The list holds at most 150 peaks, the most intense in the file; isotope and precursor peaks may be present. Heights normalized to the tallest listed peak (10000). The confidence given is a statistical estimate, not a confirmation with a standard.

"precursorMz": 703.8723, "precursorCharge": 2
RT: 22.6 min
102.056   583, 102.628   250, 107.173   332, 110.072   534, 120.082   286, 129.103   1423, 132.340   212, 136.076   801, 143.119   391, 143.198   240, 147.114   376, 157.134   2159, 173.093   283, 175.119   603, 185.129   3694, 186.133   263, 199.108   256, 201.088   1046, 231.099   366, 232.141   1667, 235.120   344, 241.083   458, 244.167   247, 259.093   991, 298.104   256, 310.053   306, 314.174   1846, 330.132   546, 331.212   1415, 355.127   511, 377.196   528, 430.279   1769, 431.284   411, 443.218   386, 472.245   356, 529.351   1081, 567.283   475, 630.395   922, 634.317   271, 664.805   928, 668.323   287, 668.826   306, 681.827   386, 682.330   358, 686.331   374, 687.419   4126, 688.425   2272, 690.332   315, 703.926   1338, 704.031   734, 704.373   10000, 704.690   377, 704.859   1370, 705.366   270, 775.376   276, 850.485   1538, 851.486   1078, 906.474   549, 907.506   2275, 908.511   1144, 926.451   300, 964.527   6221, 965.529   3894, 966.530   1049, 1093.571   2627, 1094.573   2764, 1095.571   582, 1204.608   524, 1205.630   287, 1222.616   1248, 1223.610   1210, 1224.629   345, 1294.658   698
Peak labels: immonium E (102.056), immonium Y (136.076), a2 (157.134), internal AE-CO (173.093), y1 (175.119), b2 (185.129), b2 M+1 (186.133), internal AE (201.088), internal EE-CO (231.099), y2 (232.141), internal EE-H2O (241.083), internal EE (259.093), b3 (314.174), internal AEE (330.132), y3 (331.212), y4 (430.279), y4 M+1 (431.284), b4 (443.218), y5 (529.351), y6 (630.395), y7 (687.419), y7 M+1 (688.425), y8 (850.485), y8 M+1 (851.486), y9 (907.506), y9 M+1 (908.511), y10 (964.527), y10 M+1 (965.529), y10 M+2 (966.530), y11 (1093.571), y11 M+1 (1094.573), y11 M+2 (1095.571), y12-H2O (1204.608), y12 (1222.616), y12 M+1 (1223.610)
Interpretation: LAEEGGYGTVVVGR
ID confidence: very high, 99%
Other contenders: none close
Intensity explained: 67% | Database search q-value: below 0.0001 | Protein match: Universal stress protein (C3Y92_10965, A0A4P6HL61) | Location: 118-131 | Observed mass: 1405.730 Da | Residues whose order the peaks leave open: L1-A2

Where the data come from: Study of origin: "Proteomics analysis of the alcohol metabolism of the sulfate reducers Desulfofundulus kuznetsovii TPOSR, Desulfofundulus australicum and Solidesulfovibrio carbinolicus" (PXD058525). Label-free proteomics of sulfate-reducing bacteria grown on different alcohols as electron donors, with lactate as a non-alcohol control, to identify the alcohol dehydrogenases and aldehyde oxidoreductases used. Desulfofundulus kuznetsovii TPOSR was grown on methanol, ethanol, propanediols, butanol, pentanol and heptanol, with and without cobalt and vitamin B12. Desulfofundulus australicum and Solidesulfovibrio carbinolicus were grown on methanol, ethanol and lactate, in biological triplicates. Recorded for this sample: material: cells; genotype: wild type; treatment: electron donor: methanol; dose: 20 mM; medium: sulfate basal medium with cobalt and vitamin B12; time: mid-exponential phase. Protease used: trypsin. Instrument: Orbitrap Exploris 480, HCD.